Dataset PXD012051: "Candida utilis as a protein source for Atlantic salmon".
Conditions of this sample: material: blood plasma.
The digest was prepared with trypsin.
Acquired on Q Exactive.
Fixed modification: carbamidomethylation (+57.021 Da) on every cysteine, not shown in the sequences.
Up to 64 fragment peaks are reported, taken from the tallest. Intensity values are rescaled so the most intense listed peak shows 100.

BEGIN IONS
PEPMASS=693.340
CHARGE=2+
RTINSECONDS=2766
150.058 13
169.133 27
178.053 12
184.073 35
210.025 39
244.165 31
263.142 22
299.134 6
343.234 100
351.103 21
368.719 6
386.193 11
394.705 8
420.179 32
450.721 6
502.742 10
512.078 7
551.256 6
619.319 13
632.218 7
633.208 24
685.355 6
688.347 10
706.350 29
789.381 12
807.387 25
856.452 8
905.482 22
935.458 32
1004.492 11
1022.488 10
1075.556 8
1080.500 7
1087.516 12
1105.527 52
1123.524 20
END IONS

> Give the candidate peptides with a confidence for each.
KVGGGYGSTQSTIM (almost certain)

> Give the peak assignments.
1105.53 is b12-H2O, 935.46 is b10, 706.35 is b8, 263.14 is y2, 150.06 is y1, 619.32 is b7, 789.38 is b9-H2O, 1022.49 is b11, 502.74 is b11-H2O²⁺